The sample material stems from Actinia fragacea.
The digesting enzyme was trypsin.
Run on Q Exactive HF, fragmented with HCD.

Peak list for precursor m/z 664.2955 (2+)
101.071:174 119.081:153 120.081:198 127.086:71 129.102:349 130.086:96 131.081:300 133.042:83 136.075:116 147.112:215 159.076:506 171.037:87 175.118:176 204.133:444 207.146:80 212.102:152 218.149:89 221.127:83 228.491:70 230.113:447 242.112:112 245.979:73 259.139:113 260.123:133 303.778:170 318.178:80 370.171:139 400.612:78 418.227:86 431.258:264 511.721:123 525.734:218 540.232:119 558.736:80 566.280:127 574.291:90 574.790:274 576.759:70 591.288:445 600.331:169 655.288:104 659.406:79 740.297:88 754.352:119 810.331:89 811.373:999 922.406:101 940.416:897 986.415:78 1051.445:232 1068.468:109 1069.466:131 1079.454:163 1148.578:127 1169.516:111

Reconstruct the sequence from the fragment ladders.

For precursor m/z 664.2955 and charge 2+: neutral mass 1326.576 Da.

The y ions, taken from the C-terminus, build up from water plus a proton (19.018):
y1 147.112: +128.094 = K
y2 204.133: +57.021 = G
y 431.258: +227.125 = maybe A + R, or L/I + N, or Q + V; order not shown
y 591.288: +160.030 = C(+57.02)
y 754.352: +163.064 = Y
y 811.373: +57.021 = G
y 940.416: +129.043 = E
y 1068.468: +128.052 = Q
y 1169.516: +101.048 = T
Delta mass, final y ion to intact peptide (MH+): 158.07 = maybe A + S, or G + T; order not shown

b ions, from the N-terminus, starting at a proton (1.007):
b2 159.076: +158.069 = maybe A + S, or G + T; order not shown
b3 260.123: +101.047 = T

These steps get as far as [158.069 Da]TQEGYC(cam)[227.125 Da]GK, leaving the gaps open.

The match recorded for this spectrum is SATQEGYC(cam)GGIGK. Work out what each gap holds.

Gap 158.069 -> SA (158.069)
Gap 227.125 -> GGI (227.127)
The peptide's calculated mass is 1326.587 Da.

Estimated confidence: 99%
Labelled peaks:
101.071: Imm-Q
129.102: y1-H2O
130.086: y1-NH3
131.081: a2
133.042: Imm-C(cam)
136.075: Imm-Y
147.112: y1
159.076: b2
204.133: y2
212.102: internal TQ-H2O
230.113: internal TQ
242.112: b3-H2O
260.123: b3
370.171: b4-H2O
431.258: y5
525.734: y10-H2O(2+)
591.288: y6
655.288: precursor-H2O(2+)
754.352: y7
811.373: y8
922.406: y9-H2O
940.416: y9
1051.445: y10-NH3
1068.468: y10
1069.466: y10 iso1
1169.516: y11